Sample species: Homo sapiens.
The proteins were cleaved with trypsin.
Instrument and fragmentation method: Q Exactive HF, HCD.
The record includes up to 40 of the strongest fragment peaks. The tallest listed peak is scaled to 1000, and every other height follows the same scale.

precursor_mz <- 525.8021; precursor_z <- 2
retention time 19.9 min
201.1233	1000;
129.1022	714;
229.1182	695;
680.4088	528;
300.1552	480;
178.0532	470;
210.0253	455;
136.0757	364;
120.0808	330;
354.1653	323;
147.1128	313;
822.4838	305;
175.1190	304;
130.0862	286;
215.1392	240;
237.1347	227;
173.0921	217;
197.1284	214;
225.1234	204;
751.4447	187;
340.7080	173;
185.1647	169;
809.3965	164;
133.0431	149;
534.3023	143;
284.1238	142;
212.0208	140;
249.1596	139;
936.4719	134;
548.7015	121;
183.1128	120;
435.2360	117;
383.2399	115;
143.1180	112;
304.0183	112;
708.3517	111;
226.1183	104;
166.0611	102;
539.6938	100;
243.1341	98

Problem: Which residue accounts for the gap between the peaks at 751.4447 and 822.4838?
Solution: A residue mass of 71.0371, that of alanine (A), matches the observed gap of 71.0391.

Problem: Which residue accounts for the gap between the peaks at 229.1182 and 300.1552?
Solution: The interval measures 71.0370 and matches alanine (A), residue mass 71.0371.

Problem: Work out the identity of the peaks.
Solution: 201.1233 = a2, 129.1022 = y1-H2O, 229.1182 = b2, 680.4088 = y6, 300.1552 = b3, 147.1128 = y1, 822.4838 = y8, 130.0862 = y1-NH3, 751.4447 = y7, 340.7080 = y6++, 534.3023 = int PSLHV, 435.2360 = int PSLH, 383.2399 = y3

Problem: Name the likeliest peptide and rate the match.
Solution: DLAAPSLHVK
Certainty: 99%